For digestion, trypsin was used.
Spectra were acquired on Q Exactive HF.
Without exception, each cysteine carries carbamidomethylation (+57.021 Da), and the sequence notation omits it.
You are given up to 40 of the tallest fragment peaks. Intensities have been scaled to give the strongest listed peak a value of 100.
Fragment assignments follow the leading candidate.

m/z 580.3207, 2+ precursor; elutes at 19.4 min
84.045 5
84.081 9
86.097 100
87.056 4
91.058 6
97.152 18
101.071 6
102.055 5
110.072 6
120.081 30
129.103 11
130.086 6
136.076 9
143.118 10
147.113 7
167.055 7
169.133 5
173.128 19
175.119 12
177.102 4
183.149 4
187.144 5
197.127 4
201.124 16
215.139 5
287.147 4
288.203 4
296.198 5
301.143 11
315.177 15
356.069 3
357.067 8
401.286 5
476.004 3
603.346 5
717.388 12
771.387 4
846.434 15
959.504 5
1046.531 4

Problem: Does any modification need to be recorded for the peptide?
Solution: The answer is no.

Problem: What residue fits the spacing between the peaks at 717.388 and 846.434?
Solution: The peaks are 129.046 apart, matching glutamate (E) with residue mass 129.043.

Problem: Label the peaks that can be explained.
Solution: 175.119 (y1), 288.203 (y2), 401.286 (y3), 603.346 (y5), 717.388 (y6), 846.434 (y7), 959.504 (y8), 1046.531 (y9), 201.124 (b2), 296.198 (b3-18), 173.128 (a2), 84.045 (imm E-18), 86.097 (imm L/I), 87.056 (imm N), 102.055 (imm E)

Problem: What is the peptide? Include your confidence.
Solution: LSIENSDLLR
Match probability: 0.99
Also possible: none found

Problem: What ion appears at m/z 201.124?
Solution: What appears at m/z 201.124 is b2, namely the first 2 residues (LS), charge 1+.

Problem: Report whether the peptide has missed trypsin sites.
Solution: Zero missed sites.

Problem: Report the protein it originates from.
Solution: Myosin heavy chain isoform L (Mhc, A0A1B1NJ80, Locusta migratoria), residues 1287 to 1296; the same sequence is also encoded elsewhere (other genes: 2).